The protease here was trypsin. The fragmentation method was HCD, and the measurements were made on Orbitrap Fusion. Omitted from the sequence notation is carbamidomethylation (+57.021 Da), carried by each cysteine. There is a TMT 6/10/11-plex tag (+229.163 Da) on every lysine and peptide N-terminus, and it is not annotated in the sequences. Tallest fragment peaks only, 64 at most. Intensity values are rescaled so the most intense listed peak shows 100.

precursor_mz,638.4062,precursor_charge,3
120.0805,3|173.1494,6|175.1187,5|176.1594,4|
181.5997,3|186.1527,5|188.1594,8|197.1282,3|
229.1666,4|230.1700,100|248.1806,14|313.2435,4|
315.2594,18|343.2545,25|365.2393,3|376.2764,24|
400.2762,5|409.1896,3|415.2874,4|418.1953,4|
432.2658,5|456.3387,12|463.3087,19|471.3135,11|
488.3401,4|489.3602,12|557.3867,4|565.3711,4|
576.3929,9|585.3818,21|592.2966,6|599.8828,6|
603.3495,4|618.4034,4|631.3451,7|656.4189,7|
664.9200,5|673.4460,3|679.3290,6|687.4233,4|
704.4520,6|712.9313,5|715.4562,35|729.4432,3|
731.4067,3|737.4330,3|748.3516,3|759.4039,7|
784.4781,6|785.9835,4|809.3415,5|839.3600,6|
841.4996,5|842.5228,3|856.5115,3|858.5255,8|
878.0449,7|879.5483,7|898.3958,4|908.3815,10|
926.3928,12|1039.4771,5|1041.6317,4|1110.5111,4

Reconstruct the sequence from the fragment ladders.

The precursor ion at m/z 638.4062 carries charge 3+, so its neutral mass is 1912.197 Da.

y series | from C-terminus | start H2O + H+ (19.018):
y1 376.2764: +357.2586 = K(+229.16)
y2 489.3602: +113.0838 = L/I
y3 618.4034: +129.0432 = E
y4 715.4562: +97.0528 = P
Delta (MH+ - last y): 1197.75 = an unassigned stretch

Take a proton (1.007) as the start and read the b series from the N-terminus:
b1 343.2545: +342.2472 = L/I with the terminal +229.16
b2 456.3387: +113.0842 = L/I
b3 585.3818: +129.0431 = E
b4 656.4189: +71.0371 = A
b5 784.4781: +128.0592 = Q
b6 841.4996: +57.0215 = G

Across the two ladders, b 841.4996 to the complement of y 715.4562: 357.26 = K(+229.16)

Matched to LLEAQGKPELK, 1912.197 Da calc. The ladders do not distinguish L from I.

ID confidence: 0.99
Ions assigned: 230.1700 is whole tag; 315.2594 is a1; 343.2545 is b1; 376.2764 is y1; 456.3387 is b2; 489.3602 is y2; 557.3867 is a3; 565.3711 is y6++; 585.3818 is b3; 599.8828 is b7++; 618.4034 is y3; 656.4189 is b4; 664.9200 is y8++; 712.9313 is b9++; 715.4562 is y4; 729.4432 is y9++; 784.4781 is b5; 785.9835 is y10++; 841.4996 is b6